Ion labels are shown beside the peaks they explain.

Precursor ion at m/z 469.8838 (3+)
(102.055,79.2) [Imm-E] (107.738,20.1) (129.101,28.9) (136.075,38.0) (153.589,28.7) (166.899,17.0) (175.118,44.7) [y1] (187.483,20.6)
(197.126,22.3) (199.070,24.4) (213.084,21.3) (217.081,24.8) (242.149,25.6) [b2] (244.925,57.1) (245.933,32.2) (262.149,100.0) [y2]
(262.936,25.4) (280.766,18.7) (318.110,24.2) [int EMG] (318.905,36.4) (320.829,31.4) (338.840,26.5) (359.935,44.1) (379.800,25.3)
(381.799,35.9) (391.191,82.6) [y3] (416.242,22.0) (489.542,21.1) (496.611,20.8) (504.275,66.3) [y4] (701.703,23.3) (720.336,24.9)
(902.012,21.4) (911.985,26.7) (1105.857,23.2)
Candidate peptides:
1. IQEMGESEIESR, 90%
PTMs: none; Molecular formula: C56H94N16O24S; Monoisotopic mass: 1406.6348 Da; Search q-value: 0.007; From protein: Transcriptional repressor NrdR (nrdR, A0A0K2G6T1); Protein's organism: Nitrospira moscoviensis; Precursor neutral mass: 1406.630 Da

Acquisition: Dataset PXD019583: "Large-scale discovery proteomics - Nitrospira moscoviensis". The sample is from Nitrospira moscoviensis. The sample: run type: fraction series; strain: M-1; genome: NZ_CP011801.1; material: cells; medium: NOB mineral salts medium with nitrite; setting: membrane bioreactor, steady state; extract: soluble protein fraction, high pH reversed-phase fractionated; fraction: high pH fraction 1. The digestion used trypsin. For these measurements the instrument was Q Exactive.